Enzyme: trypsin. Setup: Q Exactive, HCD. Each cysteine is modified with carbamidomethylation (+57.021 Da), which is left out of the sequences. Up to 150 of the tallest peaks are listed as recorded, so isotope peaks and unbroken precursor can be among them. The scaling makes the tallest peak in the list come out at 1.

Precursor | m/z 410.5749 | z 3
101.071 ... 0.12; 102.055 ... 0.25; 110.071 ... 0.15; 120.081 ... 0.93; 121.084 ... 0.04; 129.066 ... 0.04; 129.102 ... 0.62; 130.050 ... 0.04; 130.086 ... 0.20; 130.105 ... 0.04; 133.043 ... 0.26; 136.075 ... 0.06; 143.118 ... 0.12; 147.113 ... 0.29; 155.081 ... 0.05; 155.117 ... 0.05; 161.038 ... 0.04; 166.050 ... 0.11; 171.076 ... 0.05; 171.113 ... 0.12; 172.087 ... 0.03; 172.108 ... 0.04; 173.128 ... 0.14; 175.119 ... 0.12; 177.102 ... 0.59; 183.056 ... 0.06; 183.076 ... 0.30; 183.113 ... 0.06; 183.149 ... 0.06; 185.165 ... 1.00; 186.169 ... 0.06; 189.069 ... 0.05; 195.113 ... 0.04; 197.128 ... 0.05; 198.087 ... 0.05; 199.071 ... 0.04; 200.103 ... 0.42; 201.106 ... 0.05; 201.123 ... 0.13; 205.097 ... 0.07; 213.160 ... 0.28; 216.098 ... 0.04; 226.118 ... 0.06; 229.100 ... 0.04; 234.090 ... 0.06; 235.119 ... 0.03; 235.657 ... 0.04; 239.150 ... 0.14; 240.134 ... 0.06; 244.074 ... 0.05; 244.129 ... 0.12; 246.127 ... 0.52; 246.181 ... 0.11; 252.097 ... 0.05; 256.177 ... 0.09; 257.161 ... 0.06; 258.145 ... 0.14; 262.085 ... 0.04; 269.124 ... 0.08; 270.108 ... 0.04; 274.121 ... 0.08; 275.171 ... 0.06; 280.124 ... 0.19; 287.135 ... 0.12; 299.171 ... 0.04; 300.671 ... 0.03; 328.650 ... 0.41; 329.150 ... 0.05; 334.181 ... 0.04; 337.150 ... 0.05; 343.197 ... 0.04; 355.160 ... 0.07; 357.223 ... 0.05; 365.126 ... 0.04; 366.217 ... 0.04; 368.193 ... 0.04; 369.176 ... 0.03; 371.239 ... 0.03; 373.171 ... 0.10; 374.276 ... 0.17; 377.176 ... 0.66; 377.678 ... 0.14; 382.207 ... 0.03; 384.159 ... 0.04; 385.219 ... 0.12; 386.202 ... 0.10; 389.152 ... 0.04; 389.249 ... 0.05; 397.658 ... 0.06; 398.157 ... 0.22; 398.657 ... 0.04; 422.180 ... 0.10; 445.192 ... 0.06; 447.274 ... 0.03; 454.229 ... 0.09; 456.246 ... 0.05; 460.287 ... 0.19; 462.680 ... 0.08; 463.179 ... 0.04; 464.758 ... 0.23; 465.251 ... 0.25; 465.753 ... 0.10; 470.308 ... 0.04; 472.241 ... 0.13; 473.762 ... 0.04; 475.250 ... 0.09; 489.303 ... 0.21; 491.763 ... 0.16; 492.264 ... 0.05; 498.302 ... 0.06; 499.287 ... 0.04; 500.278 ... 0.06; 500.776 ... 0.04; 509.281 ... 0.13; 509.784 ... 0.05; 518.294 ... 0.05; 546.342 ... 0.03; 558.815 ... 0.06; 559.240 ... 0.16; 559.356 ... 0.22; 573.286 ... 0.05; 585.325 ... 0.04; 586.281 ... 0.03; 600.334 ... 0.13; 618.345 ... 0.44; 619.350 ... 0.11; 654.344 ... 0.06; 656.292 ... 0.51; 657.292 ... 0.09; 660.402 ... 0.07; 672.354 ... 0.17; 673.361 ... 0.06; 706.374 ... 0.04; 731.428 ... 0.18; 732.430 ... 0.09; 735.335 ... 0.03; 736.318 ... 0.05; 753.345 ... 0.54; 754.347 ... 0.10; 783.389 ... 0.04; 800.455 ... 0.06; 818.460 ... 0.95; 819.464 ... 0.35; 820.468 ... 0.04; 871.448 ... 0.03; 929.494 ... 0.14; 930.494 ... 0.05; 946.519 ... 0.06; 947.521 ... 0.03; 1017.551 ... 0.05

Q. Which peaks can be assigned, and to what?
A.
147.113 → y1
246.181 → y2
374.276 → y3
489.303 → y4
618.345 → y5
731.428 → y6
366.217 → y6^2
818.460 → y7
946.519 → y8
473.762 → y8^2
1017.551 → y9
509.281 → y9^2
558.815 → y10^2
213.160 → b2
499.287 → b5
129.102 → y1-H2O
130.086 → y1-NH3
600.334 → y5-H2O
300.671 → y5-H2O^2
800.455 → y7-H2O
929.494 → y8-NH3
464.758 → y8-H2O^2
465.251 → y8-NH3^2
500.278 → y9-H2O^2
185.165 → a2
269.124 → int. AQS-H2O
287.135 → int. AQS
299.171 → int. VAQ
343.197 → int. DKV
355.160 → int. EDK-H2O
373.171 → int. EDK
386.202 → int. VAQS
445.192 → int. SIED
472.241 → int. EDKV
101.071 → immonium Q
102.055 → immonium E
130.105 → y1-H2O M+1
186.169 → a2 M+1
465.753 → y8-NH3^2 M+1
500.776 → y9-H2O^2 M+1
509.784 → y9^2 M+1
619.350 → y5 M+1
732.430 → y6 M+1
819.464 → y7 M+1
820.468 → y7 M+2
930.494 → y8-NH3 M+1
947.521 → y8 M+1

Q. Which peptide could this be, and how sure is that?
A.
1. LVAQSIEDKVK (confidence 99%)

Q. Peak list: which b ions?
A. b2 and b5.

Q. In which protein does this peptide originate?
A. Cardiomyopathy-associated protein 5 (CMYA5, Q8N3K9), residues 287 to 297.